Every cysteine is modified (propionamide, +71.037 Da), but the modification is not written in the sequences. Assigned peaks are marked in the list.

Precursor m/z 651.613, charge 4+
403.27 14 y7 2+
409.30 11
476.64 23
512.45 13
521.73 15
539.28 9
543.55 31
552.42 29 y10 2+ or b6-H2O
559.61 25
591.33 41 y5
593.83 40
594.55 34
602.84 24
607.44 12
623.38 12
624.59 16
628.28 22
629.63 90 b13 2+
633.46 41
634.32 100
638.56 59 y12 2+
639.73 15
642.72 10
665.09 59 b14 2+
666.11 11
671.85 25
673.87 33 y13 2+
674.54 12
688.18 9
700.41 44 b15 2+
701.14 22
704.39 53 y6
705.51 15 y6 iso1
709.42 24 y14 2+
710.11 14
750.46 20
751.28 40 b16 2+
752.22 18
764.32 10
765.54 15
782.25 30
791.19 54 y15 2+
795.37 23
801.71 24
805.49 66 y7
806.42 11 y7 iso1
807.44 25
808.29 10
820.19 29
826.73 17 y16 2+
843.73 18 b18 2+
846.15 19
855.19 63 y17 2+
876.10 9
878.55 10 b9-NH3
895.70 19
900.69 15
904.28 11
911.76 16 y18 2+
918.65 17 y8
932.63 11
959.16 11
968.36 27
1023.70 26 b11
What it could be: {"ALLGNTVLLGAYAAATGQLTLDDLTK": 0.99}
Elemental formula: C116H195N29O38
Monoisotopic mass: 2602.4218 Da
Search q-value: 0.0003

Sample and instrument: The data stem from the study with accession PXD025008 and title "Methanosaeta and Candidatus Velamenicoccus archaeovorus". Recorded for this sample: run type: fraction series; organism: Methanosaeta and Candidatus Velamenicoccus archaeovorus (enrichment culture); material: cells; medium: methanogenic medium with limonene as carbon source; extract: 10 000 S pellet (10kS cells); fraction: gel slice 10. Enzyme used for proteolysis: trypsin. Precursors were fragmented using CID; instrument: LTQ Orbitrap Velos. Fragments were measured at unit resolution, so match them within 0.5 m/z.